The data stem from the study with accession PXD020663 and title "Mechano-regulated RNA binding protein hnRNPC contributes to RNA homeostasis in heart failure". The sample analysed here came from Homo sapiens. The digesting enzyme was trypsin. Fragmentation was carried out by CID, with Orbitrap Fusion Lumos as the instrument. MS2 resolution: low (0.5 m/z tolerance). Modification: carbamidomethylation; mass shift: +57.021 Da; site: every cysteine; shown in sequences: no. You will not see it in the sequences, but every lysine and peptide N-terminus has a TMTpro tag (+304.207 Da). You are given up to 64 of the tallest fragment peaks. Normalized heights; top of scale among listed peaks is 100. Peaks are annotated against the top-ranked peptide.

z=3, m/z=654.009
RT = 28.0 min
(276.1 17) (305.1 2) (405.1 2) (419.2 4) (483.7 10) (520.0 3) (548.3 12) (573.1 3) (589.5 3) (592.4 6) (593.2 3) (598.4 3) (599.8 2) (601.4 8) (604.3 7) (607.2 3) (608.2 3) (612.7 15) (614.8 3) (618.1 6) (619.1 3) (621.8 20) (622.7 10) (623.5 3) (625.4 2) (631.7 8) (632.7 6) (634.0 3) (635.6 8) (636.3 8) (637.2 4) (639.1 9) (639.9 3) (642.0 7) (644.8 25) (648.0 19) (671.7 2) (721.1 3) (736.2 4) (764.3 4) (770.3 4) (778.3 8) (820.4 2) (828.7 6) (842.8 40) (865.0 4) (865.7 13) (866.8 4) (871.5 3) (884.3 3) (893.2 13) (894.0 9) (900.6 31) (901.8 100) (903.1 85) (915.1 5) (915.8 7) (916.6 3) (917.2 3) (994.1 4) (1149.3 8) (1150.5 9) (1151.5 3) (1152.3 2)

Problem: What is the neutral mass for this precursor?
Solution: Computed: 1959.005 Da. Method: (m/z − 1.00728) × 3.

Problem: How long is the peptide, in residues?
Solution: 11 residues long.

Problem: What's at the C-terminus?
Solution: The residue is arginine (R).

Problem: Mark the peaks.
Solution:
- y2 +TR, 276.1
- y5²⁺ +EKE, 483.7
- y6²⁺ +E, 548.3
- y7²⁺ +E, 612.7
- b3 +QSS, 607.2
- b9²⁺, 842.8
- b10²⁺ +T, 893.2
- y4-NH3, 820.4
- parent-H2O³⁺, 648.0

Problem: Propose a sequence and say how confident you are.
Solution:
#1 QSSEEEEKETR | almost certain, 99%

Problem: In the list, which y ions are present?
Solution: y2, y5, y6 and y7.

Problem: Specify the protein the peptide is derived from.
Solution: Zinc transporter SLC39A7 (SLC39A7, Q92504), residues 274 to 284.

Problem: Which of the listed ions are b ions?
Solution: b3, b9 and b10.

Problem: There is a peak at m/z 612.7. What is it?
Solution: Peak at m/z 612.7, assigned y7²⁺: the last 7 residues (EEEKETR), charge 2+.